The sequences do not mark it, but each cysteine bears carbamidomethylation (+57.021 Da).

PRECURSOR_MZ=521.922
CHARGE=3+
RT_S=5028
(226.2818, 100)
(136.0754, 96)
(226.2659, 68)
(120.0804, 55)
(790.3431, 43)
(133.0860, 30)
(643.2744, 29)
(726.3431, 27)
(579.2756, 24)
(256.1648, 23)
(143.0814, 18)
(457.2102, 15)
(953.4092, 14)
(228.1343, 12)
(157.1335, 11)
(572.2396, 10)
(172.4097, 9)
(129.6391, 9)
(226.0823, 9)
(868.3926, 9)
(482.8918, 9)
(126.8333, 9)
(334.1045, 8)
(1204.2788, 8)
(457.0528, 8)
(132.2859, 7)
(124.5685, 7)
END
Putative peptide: AALLNQYFADM[+15.9949]YK
Certainty: almost certain
Formula: C72H106N16O21S | Calculated monoisotopic mass: 1562.7439 Da | Share of listed intensity explained: 56% | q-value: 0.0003 | Protein match: glutamate--tRNA ligase (CHLRE_11g467547v5, A8JF35) | Position in protein: 253-265
Annotated peaks: y3 457.21 | y4 572.24 | y5 643.27 | y6 790.34 | y7 953.41 | b2 143.08 | b3 256.16 | y5-CH4SO 579.28 | y6-CH4SO 726.34 | int(LN) 228.13 | int(ADM[+15.9949]) 334.10 | F immonium 120.08 | Y immonium 136.08

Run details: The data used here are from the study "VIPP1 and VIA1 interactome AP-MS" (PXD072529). Organisms in this study: Synechocystis sp. PCC 6803 and Chlamydomonas reinhardtii. Conditions of this sample: extract: co-immunoprecipitation eluate, in-gel trypsin digest. The digest was prepared with trypsin. Tandem mass spectra were obtained by HCD.